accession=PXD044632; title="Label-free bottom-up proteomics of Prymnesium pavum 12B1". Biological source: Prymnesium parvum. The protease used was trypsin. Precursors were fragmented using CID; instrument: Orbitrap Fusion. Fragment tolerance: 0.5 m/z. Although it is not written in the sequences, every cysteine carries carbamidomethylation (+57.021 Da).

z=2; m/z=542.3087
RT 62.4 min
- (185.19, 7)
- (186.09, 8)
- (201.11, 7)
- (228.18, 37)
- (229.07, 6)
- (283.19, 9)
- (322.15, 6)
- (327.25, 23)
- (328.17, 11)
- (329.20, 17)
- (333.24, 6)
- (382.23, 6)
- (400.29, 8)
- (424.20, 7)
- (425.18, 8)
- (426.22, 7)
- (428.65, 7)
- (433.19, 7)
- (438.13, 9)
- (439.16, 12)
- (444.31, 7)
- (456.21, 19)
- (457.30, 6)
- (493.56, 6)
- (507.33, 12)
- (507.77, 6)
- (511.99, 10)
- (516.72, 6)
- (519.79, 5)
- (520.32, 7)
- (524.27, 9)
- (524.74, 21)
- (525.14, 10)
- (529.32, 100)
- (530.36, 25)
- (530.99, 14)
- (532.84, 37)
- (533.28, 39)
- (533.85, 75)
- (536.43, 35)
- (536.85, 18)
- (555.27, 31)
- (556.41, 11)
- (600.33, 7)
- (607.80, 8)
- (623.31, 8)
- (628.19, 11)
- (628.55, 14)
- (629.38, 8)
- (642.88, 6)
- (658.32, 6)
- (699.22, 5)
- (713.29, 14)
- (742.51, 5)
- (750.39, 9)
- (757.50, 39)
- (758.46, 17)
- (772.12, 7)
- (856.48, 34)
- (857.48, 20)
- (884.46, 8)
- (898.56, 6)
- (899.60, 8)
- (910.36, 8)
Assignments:
- y5, 529.32
- y7, 757.50
- parent-H2O^2, 533.28
- b2, 228.18
- y8, 856.48
- b5, 555.27
- y5 M+1, 530.36
- b3, 327.25
- y8 M+1, 857.48
- b4, 456.21
- y7 M+1, 758.46
- b4-NH3, 439.16
- b5 M+1, 556.41
- y3, 333.24
- b4 M+1, 457.30
Possible sequences:
1. LNVEVPVGTR, 99%
Modifications: none | Calculated monoisotopic mass: 1082.6084 Da | Explained intensity: 43% | Source protein: RNA methyltransferase (AB1Y20_005192, A0AB34J5W3) | Order not fixed by the main ion series: L1-N2, P6-V7, G8-R10